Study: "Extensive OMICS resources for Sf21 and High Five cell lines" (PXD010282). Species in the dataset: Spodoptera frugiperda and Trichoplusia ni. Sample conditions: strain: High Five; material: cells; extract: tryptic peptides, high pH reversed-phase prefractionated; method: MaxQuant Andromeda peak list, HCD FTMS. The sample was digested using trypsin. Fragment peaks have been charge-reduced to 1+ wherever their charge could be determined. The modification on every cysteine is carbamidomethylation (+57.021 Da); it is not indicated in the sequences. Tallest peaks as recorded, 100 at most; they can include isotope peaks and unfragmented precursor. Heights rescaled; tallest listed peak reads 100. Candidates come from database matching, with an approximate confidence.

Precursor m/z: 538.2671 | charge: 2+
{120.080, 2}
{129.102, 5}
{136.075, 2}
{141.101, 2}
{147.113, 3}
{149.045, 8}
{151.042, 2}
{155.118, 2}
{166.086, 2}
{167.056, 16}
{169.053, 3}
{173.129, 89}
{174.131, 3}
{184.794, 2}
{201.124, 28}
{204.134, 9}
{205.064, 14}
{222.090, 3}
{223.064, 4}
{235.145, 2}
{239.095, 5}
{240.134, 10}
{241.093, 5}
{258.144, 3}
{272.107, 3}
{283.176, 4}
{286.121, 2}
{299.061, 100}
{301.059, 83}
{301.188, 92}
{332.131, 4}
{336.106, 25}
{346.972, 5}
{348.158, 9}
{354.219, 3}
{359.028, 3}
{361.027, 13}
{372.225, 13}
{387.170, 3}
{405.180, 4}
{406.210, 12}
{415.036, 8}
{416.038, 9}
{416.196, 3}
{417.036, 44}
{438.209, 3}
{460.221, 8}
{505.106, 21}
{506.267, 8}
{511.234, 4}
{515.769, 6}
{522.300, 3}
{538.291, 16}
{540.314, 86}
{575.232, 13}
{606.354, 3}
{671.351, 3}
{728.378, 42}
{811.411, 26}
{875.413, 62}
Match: TVM[+15.9949]GMPAAPGK (0.99)
Chemical formula: C45H78N12O14S2
Monoisotopic mass: 1074.5202 Da
Precursor error: -0.5 ppm
Intensity explained: 57%
Backbone bonds with an ion: 8 of 10
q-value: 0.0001
Precursor neutral mass: 1074.520 Da
Residues the ladder does not order: T1-V2, P6-A7
Interpreted peaks:
y1+: 147.113
y2+: 204.134
y3+: 301.188
y4+: 372.225
y6+: 540.314
y7+: 671.351
y8+: 728.378
y9+: 875.413
y9++: 438.209
b2+: 201.124
b3+: 348.158
b4+: 405.180
y1-H2O+: 129.102
y3-H2O+: 283.176
y9-CH4SO+: 811.411
y9-CH4SO++: 406.210
b4-H2O+: 387.170
a2+: 173.129
prec-CH4SO++: 506.267
int. M[+15.9949]G: 205.064
int. PAA: 240.134
int. GMP: 286.121
int. M[+15.9949]GM: 336.106
a2+ 13C: 174.131